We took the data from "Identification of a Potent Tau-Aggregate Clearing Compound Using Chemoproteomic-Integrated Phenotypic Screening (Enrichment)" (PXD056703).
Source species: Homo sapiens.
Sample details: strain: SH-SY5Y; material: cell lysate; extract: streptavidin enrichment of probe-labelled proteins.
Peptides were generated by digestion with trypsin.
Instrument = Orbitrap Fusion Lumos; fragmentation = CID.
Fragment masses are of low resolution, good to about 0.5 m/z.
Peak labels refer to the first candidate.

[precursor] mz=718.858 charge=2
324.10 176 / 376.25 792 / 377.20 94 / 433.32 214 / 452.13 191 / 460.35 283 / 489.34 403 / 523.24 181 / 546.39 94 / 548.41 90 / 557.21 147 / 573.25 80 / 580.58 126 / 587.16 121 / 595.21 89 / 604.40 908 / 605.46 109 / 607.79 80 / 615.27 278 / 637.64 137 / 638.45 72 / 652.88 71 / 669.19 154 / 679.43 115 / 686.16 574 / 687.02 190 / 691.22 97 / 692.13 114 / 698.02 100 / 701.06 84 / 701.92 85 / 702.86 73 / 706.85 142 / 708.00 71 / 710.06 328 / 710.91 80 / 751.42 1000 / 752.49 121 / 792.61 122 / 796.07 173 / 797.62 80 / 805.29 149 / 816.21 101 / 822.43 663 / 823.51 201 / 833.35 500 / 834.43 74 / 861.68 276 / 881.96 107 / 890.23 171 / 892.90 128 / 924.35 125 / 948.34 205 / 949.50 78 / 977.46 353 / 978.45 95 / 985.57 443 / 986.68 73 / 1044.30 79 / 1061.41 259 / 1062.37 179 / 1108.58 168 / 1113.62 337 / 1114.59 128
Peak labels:
324.10  b2
376.25  y1
377.20  y1 isotope
452.13  b3
489.34  y2
604.40  y3
605.46  y3 isotope
615.27  b4
669.19  b5-NH3
686.16  b5
687.02  b5 isotope
710.06  p-H2O++
751.42  y4
752.49  y4 isotope
816.21  b6-NH3
822.43  y5
823.51  y5 isotope
833.35  b6
834.43  b6 isotope
948.34  b7
949.50  b7 isotope
985.57  y6
986.68  y6 isotope
1044.30  b8-NH3
1061.41  b8
1062.37  b8 isotope
1113.62  y7
1114.59  y7 isotope
Matches: {"YC(cam)QYAFDLK(tmt)": "high, 99%"}
Chemical formula: C64[13C]4H98N13[15N]O18S
Calculated monoisotopic mass: 1435.7009 Da
Cleavages seen: 7 of 8
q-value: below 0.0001
Observed mass: 1435.701 Da
Order not shown by the fragments: Y1-C2